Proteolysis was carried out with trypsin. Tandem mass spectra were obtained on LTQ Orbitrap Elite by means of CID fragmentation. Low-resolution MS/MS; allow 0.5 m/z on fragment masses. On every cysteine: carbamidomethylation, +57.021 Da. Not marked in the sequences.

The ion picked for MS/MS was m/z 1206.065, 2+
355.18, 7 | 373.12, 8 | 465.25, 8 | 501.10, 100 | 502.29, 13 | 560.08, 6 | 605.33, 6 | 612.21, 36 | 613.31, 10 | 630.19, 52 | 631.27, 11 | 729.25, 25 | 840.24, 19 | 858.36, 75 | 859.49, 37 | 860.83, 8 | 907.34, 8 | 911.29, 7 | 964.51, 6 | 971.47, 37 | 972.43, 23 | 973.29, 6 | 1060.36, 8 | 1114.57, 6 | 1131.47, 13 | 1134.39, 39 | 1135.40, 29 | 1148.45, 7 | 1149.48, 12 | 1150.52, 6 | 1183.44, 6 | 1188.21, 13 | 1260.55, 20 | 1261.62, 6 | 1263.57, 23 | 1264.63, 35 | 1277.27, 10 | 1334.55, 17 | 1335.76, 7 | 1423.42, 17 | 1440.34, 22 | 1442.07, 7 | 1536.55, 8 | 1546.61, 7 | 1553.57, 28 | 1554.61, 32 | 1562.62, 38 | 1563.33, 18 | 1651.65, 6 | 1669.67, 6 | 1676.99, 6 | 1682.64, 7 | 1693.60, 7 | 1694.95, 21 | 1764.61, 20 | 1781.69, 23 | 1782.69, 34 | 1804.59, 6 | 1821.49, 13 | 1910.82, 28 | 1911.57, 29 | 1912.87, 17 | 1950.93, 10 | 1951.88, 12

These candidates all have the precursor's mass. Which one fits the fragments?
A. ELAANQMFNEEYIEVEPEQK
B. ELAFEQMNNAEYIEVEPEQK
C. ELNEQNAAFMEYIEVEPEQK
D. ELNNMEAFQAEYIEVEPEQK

B, that is, ELAFEQMNNAEYIEVEPEQK. Matched b and y fragment ions: 15 for A, 20 for B, 14 for C and 15 for D.

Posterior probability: 0.99
Assigned peaks: {"y4": 501.10, "y5 +E": 630.19, "y6 +V": 729.25, "y7 +E": 858.36, "y8 +I": 971.47, "y9 +Y": 1134.39, "y10 +E": 1263.57, "y11 +A": 1334.55, "y13 +NN": 1562.62, "y14 +M": 1693.60, "y15 +Q": 1821.49, "y15^2": 911.29, "y16 +E": 1950.93, "b10": 1148.45, "b11 +E": 1277.27, "b12 +Y": 1440.34, "b13 +I": 1553.57, "b14 +E": 1682.64, "b15 +V": 1781.69, "b16 +E": 1910.82, "y5-18": 612.21, "y7-18": 840.24, "y15-17": 1804.59, "b9-17": 1060.36, "b10-17": 1131.47, "b11-17": 1260.55, "b12-17": 1423.42, "b13-17": 1536.55, "b15-17": 1764.61, "y4 isotope": 502.29, "y5-18 isotope": 613.31, "y5 isotope": 631.27, "y7 isotope": 859.49, "y8 isotope": 972.43, "y9 isotope": 1135.40, "b11-17 isotope": 1261.62, "b13 isotope": 1554.61, "y16 isotope": 1951.88}